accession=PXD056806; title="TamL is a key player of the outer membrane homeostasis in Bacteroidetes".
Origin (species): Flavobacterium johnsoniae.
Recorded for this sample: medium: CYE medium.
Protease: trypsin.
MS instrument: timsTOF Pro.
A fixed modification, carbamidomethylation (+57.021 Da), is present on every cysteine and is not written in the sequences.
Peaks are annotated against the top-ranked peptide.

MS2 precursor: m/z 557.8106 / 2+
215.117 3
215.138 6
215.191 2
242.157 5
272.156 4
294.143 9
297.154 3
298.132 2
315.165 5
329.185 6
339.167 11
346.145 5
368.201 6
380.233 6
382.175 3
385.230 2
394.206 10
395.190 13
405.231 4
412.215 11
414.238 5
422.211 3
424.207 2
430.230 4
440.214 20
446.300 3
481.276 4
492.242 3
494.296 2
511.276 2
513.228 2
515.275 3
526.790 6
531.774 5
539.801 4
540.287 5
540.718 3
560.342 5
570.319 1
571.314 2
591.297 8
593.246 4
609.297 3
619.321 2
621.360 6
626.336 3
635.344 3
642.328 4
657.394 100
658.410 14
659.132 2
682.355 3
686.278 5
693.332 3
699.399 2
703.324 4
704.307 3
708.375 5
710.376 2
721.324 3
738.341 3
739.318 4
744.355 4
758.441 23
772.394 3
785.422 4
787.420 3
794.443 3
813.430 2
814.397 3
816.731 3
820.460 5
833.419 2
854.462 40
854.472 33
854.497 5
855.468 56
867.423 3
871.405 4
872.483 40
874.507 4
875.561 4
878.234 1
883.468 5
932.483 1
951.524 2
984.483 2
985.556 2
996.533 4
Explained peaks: y4 at 446.300; y5 +N at 560.342; y6 +P at 657.394; y7 +T at 758.441; y8 +N at 872.483; y8-H2O at 854.472; b3-H2O at 339.167; b4-H2O at 440.214; b7-H2O at 738.341; b7-NH3 at 739.318; a2 at 215.138; a3 at 329.185; internal-NSI-H2O at 297.154; internal-NSI at 315.165; internal-NSIV at 414.238
Putative peptide: EINTPNSIVK
Estimated probability: 0.99
Modified residues: none | Elemental formula: C48H83N13O17 | Species: Flavobacterium johnsoniae | Precursor neutral mass: 1113.607 Da